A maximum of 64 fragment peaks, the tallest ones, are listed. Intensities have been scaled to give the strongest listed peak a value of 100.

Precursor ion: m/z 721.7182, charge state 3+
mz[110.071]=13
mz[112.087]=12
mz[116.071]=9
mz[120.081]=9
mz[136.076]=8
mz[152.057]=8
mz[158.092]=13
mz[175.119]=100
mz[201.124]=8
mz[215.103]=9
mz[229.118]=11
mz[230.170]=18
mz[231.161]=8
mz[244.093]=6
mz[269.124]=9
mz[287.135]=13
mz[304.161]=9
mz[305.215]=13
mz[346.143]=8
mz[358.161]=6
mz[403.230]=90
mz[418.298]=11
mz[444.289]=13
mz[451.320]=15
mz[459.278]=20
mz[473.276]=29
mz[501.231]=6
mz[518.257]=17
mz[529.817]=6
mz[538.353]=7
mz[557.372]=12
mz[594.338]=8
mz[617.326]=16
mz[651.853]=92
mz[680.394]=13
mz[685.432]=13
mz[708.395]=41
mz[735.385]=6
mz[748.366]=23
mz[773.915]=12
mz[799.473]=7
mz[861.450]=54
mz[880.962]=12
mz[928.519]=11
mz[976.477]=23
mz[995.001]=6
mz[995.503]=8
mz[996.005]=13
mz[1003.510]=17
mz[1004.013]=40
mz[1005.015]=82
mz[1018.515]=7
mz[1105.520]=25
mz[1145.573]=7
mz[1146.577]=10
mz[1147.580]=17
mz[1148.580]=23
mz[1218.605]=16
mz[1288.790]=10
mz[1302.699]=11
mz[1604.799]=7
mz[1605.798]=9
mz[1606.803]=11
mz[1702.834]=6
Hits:
1. (tmtpro)-RLQNEIEDLMVDVER: 99%
Modified residues: a TMTpro tag on the N-terminus; Intensity explained: 63%; Cleavages seen: 11 of 14; Precursor neutral mass: 2162.133 Da; Peptide ends: one end was not made by the enzyme; Residues the ladder does not order: L2-E5
Peak labels:
mz[110.071]=13 = none
mz[112.087]=12 = imm(R-NH3)
mz[116.071]=9 = none
mz[120.081]=9 = none
mz[136.076]=8 = none
mz[152.057]=8 = none
mz[158.092]=13 = y1-NH3
mz[175.119]=100 = y1
mz[201.124]=8 = internal DL-CO
mz[215.103]=9 = internal VD
mz[229.118]=11 = internal DL
mz[230.170]=18 = none
mz[231.161]=8 = b1(2+)
mz[244.093]=6 = internal NE
mz[269.124]=9 = none
mz[287.135]=13 = y2-NH3
mz[304.161]=9 = y2
mz[305.215]=13 = whole tag
mz[346.143]=8 = internal MVD
mz[358.161]=6 = internal IED
mz[403.230]=90 = y3
mz[418.298]=11 = none
mz[444.289]=13 = none
mz[451.320]=15 = none
mz[459.278]=20 = none
mz[473.276]=29 = b5(2+)
mz[501.231]=6 = y4-NH3
mz[518.257]=17 = y4
mz[529.817]=6 = b6(2+)
mz[538.353]=7 = none
mz[557.372]=12 = b2-NH3
mz[594.338]=8 = b7(2+)
mz[617.326]=16 = y5
mz[651.853]=92 = b8(2+)
mz[680.394]=13 = none
mz[685.432]=13 = b3-NH3
mz[708.395]=41 = b9(2+)
mz[735.385]=6 = none
mz[748.366]=23 = y6
mz[773.915]=12 = b10(2+)
mz[799.473]=7 = b4-NH3
mz[861.450]=54 = y7
mz[880.962]=12 = b12(2+)
mz[928.519]=11 = b5-NH3
mz[976.477]=23 = y8
mz[995.001]=6 = none
mz[995.503]=8 = none
mz[996.005]=13 = none
mz[1003.510]=17 = none
mz[1004.013]=40 = none
mz[1005.015]=82 = none
mz[1018.515]=7 = none
mz[1105.520]=25 = y9
mz[1145.573]=7 = none
mz[1146.577]=10 = none
mz[1147.580]=17 = none
mz[1148.580]=23 = none
mz[1218.605]=16 = y10
mz[1288.790]=10 = none
mz[1302.699]=11 = b8
mz[1604.799]=7 = none
mz[1605.798]=9 = none
mz[1606.803]=11 = none
mz[1702.834]=6 = y14

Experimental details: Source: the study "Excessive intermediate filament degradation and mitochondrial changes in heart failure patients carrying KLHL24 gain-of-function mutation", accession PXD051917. Taxon: Homo sapiens. Protease: trypsin. Mass spectrometer: Orbitrap Exploris 480. Fragmentation method: HCD.